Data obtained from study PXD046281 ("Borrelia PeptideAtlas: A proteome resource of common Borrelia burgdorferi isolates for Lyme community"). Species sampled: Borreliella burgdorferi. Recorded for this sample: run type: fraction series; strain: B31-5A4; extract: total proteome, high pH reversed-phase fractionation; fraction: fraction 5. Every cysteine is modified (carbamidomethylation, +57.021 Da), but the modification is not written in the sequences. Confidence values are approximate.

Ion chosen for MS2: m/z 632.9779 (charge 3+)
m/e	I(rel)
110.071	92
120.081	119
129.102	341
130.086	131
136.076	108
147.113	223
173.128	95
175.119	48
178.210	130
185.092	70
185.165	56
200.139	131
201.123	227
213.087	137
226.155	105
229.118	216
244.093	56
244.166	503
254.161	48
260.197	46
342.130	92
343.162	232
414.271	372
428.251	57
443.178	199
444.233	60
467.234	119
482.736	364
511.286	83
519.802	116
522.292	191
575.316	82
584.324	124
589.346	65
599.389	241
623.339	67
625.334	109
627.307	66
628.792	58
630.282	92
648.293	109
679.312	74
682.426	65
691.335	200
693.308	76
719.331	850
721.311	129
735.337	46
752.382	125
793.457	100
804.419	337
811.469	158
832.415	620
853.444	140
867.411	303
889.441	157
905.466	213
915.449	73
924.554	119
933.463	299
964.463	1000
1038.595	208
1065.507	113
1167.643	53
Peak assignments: no ion series assigned
Proposed sequence: unassigned
Neutral mass: 1895.912 Da